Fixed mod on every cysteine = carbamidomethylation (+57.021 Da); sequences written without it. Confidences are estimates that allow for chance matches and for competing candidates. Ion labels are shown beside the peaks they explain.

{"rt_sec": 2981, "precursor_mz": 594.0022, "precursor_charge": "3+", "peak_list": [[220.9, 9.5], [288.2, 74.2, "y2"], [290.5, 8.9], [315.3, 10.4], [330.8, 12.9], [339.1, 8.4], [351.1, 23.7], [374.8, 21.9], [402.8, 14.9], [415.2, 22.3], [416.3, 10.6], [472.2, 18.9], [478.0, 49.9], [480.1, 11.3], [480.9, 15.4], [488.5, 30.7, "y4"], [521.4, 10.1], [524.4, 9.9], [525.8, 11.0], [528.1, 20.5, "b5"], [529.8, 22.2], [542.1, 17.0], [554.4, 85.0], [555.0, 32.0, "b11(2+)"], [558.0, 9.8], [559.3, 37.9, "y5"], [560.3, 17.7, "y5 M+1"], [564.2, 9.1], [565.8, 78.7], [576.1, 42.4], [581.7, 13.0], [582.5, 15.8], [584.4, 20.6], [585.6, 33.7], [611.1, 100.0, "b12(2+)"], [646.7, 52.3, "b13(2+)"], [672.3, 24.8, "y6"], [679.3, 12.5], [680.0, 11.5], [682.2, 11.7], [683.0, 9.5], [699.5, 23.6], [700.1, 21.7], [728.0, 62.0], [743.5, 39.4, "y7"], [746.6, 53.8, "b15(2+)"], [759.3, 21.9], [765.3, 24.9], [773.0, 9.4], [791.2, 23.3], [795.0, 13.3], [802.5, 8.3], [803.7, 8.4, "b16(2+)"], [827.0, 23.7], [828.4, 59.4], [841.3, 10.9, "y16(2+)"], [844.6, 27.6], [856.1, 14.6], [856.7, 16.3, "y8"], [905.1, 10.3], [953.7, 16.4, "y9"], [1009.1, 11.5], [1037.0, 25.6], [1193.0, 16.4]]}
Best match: VVEAEAEVPLALAEALR
Posterior probability: 99%
Modified residues: none
Monoisotopic mass: 1778.9778 Da
Precursor error: +3.9 ppm
Matched intensity: 34%
Bond coverage: 10 of 16
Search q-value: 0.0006
From protein: Flotillin-like protein FloA (floA, A0A2T5IAC3)
Location: 276-292
Residues the ladder does not order: V2-E5, A6-V8, E14-A15

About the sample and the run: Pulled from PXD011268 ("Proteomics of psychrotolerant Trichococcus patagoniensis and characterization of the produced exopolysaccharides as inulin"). Sample origin: Trichococcus patagoniensis. Experimental condition: strain: DSM 18806T; material: cells; treatment: growth at 0 °C; extract: French press lysate, in-gel tryptic digest; fraction: gel slice c. Digestion enzyme: trypsin. The measurements used LTQ Orbitrap as the mass spectrometer and CID for fragmentation. Expect fragment mass errors of up to 0.5 m/z.